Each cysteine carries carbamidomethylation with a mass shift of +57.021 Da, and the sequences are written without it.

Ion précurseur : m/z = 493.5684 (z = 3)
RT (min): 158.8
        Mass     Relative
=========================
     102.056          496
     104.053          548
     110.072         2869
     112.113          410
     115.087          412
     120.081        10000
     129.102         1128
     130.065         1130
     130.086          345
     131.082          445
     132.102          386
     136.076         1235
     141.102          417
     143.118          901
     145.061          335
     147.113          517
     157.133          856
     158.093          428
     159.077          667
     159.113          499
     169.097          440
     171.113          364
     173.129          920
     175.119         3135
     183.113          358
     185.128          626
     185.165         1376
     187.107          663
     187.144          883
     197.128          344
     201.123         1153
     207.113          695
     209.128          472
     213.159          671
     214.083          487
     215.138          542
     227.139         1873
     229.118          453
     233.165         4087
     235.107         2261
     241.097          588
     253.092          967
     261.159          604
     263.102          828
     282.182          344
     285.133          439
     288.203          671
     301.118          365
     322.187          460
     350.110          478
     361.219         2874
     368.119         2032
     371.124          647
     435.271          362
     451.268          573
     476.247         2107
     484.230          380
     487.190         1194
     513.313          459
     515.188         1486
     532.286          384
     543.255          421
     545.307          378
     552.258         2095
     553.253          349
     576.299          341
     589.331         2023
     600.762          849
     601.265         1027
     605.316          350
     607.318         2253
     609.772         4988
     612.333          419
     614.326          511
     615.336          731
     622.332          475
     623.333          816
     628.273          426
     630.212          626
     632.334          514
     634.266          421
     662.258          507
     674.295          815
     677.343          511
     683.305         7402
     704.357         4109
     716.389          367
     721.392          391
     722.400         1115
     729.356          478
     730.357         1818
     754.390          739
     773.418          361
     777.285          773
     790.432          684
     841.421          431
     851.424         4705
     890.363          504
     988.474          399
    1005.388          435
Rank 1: LFDDHFDIDSVR (prob. 0.99)
Modified residues: none
Molecular formula: C66H95N17O22
Calculated mass: 1477.6838 Da
Precursor mass error: -0.3 ppm
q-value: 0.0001
Neutral mass: 1477.683 Da
Stretches of unproven order: S10-V11
Annotation: 110.072 [imm. H] | 120.081 [imm. F] | 158.093 [y1-NH3] | 159.113 [internal-SV-CO] | 169.097 [internal-SV-H2O] | 175.119 [y1] | 187.107 [internal-SV] | 201.123 [internal-DI-CO] | 229.118 [internal-DI] | 233.165 [a2] | 235.107 [internal-FD-CO] | 253.092 [internal-DH] | 261.159 [b2] | 263.102 [internal-FD] | 285.133 [internal-HF] | 361.219 [y3] | 368.119 [internal-DDH] | 476.247 [y4] | 515.188 [internal-FDDH] | 543.255 [y9-H2O 2+] | 552.258 [y9 2+] | 589.331 [y5] | 600.762 [y10-H2O 2+] | 601.265 [y10-NH3 2+] | 609.772 [y10 2+] | 628.273 [b5] | 674.295 [y11-H2O 2+] | 683.305 [y11 2+] | 704.357 [y6] | 851.424 [y7] | 890.363 [b7] | 988.474 [y8]

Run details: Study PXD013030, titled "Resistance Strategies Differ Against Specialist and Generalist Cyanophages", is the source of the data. Conditions of this sample: organism: Synechococcus; treatment: cyanophage infection. Enzyme used for proteolysis: trypsin. Spectra from Q Exactive, fragmentation method HCD.